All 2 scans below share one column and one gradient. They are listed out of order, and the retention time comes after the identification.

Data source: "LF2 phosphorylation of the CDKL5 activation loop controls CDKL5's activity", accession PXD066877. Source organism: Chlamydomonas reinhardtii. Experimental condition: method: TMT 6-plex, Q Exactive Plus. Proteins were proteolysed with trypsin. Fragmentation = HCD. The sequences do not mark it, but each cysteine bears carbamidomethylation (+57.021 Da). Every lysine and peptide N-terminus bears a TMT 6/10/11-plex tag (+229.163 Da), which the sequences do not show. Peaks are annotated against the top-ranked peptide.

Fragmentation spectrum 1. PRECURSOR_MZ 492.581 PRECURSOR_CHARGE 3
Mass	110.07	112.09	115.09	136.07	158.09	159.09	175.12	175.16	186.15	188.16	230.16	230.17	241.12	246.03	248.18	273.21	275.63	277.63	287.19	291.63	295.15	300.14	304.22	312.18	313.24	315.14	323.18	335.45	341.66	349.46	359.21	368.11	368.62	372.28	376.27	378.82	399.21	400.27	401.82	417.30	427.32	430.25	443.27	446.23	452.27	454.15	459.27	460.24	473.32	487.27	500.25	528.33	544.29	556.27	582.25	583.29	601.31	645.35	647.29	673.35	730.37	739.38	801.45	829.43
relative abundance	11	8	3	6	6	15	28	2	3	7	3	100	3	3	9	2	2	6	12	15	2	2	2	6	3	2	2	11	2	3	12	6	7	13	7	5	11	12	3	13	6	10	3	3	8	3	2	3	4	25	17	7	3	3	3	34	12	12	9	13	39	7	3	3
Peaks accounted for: 175.12 = y1, 312.18 = y2, 399.21 = y3, 500.25 = y4, 647.29 = y5, 359.21 = b1, 430.25 = b2, 487.27 = b3, 673.35 = b4, 730.37 = b5, 829.43 = b6, 158.09 = y1-17, 295.15 = y2-17, 583.29 = y5-64, 739.38 = y7-64, 459.27 = a3, 645.35 = a4, 110.07 = immonium H, 112.09 = immonium R-17, 159.09 = immonium W, 230.17 = cleaved tag
Possible sequences:
- EAGWGVM[Oxidation]TSHR (confident, 99%)
Recorded at 100.8 min

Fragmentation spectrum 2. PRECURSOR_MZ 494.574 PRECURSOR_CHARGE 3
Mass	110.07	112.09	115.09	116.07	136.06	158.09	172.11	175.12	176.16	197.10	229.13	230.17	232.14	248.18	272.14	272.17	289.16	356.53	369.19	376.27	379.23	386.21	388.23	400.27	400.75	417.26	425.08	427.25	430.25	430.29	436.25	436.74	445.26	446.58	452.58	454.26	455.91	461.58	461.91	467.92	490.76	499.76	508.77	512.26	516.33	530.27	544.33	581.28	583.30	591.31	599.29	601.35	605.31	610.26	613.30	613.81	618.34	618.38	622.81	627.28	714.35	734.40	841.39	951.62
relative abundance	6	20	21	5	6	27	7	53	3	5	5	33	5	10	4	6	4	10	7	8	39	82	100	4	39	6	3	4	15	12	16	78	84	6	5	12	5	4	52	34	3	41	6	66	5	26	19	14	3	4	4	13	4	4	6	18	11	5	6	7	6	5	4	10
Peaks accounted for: 175.12 = y1, 232.14 = y2, 289.16 = y3, 386.21 = y4, 445.26 = b3, 544.33 = b4, 601.35 = b5, 379.23 = b6(2+), 436.74 = b7(2+), 158.09 = y1-17, 272.14 = y3-17, 369.19 = y4-17, 512.26 = y6-98, 627.28 = y7-98, 427.25 = b3-18, 499.76 = b9-98(2+), 605.31 = b12-98(2+), 417.26 = a3, 516.33 = a4, 461.91 = parent-98(3+), 112.09 = immonium R-17, 230.17 = cleaved tag
Possible sequences:
- GGTVGRDGS[Phospho]PGGR (confident, 99%)
Recorded at 57.2 min